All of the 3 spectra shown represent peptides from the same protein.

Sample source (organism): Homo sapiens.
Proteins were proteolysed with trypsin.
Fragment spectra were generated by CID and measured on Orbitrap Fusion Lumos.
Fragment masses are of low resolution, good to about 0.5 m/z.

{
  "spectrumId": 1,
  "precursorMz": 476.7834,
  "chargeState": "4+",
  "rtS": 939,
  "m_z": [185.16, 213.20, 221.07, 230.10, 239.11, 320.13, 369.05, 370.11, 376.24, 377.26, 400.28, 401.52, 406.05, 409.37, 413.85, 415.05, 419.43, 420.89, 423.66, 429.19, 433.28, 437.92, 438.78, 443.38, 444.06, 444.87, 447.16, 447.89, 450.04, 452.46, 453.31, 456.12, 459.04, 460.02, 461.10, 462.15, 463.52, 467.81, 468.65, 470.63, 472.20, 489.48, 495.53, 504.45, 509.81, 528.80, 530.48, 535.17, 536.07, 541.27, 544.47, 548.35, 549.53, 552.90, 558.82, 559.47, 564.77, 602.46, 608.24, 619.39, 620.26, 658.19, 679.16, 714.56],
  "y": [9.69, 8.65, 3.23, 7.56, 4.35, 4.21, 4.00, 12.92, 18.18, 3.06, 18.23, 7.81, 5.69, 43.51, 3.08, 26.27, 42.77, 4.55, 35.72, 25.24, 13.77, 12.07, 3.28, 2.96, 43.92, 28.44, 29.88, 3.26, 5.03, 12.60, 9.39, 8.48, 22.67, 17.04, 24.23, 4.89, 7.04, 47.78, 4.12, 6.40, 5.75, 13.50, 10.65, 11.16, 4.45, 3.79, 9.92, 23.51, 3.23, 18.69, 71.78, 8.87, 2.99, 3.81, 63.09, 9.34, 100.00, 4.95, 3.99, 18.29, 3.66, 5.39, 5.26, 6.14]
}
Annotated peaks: 376.24 [y1 +K[TMT6plex]] | 548.35 [y3 +AT] | 619.39 [y4 +A] | 495.53 [y10^3] | 541.27 [y11^3 +H] | 564.77 [y12^3 +A] | 213.20 [b2 +VI] | 544.47 [b8^2] | 185.16 [a2] | 377.26 [y1 M+1] | 549.53 [y3 M+1] | 620.26 [y4 M+1]
Best match: VIAHGK[TMT6plex]DHPTAATK[TMT6plex] [99%]

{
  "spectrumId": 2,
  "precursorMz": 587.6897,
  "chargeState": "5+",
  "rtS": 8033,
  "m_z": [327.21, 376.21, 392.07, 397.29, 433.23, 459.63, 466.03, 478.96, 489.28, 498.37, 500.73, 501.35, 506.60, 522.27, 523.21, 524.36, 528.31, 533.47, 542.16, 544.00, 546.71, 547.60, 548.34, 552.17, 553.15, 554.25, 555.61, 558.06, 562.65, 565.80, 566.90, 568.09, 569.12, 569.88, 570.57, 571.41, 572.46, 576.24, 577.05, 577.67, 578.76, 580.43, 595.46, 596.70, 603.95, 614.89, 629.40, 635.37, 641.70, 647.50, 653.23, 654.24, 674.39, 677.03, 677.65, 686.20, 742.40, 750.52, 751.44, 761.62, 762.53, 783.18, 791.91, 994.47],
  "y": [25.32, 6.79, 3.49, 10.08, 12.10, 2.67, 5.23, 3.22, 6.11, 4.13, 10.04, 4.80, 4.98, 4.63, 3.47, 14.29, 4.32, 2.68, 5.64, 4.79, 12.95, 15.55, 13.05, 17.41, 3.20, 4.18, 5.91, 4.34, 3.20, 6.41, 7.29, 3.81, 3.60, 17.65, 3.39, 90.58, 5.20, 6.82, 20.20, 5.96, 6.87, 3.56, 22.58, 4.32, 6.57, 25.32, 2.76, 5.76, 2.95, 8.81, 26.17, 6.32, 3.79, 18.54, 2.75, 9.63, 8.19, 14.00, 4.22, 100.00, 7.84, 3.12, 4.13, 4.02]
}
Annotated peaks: 376.21 [y1 +K[TMT6plex]] | 595.46 [y8^2] | 677.03 [y9^2 +Y] | 577.05 [y13^3] | 614.89 [y14^3 +L] | 686.20 [y16^3 +DV] | 761.62 [y18^3 +PE] | 552.17 [b5] | 653.23 [b6 +T] | 327.21 [b6^2] | 994.47 [b9 +PED] | 647.50 [b12^2 +VLS] | 791.91 [b15^2 +AAM[Oxidation]] | 571.41 [y13-H2O^3 or y13-NH3^3] | 750.52 [y10^2 or b7] | 553.15 [b5 M+1] | 654.24 [b6 M+1]
Best match: HGEEVTPEDVLSAAM[Oxidation]YPDVFAHFK[TMT6plex] [99%]

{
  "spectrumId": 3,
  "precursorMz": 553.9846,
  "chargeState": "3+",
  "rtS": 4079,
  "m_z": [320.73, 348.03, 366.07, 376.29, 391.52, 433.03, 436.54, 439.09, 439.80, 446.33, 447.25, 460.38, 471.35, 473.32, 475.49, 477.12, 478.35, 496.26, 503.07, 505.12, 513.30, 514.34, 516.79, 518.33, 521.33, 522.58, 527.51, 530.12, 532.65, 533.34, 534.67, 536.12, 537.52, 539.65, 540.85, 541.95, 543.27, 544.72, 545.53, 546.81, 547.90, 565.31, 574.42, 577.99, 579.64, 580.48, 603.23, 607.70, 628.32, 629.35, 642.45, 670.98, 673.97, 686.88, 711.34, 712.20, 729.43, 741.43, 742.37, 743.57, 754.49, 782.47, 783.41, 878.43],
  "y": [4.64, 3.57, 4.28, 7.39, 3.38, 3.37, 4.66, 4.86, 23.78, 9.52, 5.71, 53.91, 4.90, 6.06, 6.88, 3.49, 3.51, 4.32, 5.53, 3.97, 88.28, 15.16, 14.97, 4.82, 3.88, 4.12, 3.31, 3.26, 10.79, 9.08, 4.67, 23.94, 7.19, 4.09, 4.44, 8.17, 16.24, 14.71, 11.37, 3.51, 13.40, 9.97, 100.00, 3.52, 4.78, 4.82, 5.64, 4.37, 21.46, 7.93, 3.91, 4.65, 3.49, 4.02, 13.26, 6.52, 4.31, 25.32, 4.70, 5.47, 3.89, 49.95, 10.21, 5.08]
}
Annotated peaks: 513.30 [y4] | 628.32 [y5 +D] | 741.43 [y6 +L] | 878.43 [y7 +H] | 439.80 [y7^2] | 543.27 [b3 +[TMT6plex]-EIA] | 711.34 [b5 +PA] | 782.47 [b6 +A] | 460.38 [b7^2 +H] | 516.79 [b8^2 +L] | 574.42 [b9^2 +D] | 686.88 [b11^2 +PQ] | 565.31 [b9-H2O^2] | 514.34 [y4 M+1] | 629.35 [y5 M+1] | 712.20 [b5 M+1] | 742.37 [y6 M+1] | 783.41 [b6 M+1]
Best match: [TMT6plex]-EIAPAAHLDPQLR [99%]

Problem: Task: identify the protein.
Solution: Pyruvate carboxylase, mitochondrial (PC, P11498).

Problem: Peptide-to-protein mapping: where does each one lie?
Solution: EIAPAAHLDPQLR (276-288), VIAHGKDHPTAATK (429-442), HGEEVTPEDVLSAAMYPDVFAHFK (998-1021).

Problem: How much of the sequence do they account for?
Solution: Coverage: 51 of 1178 residues, 4%.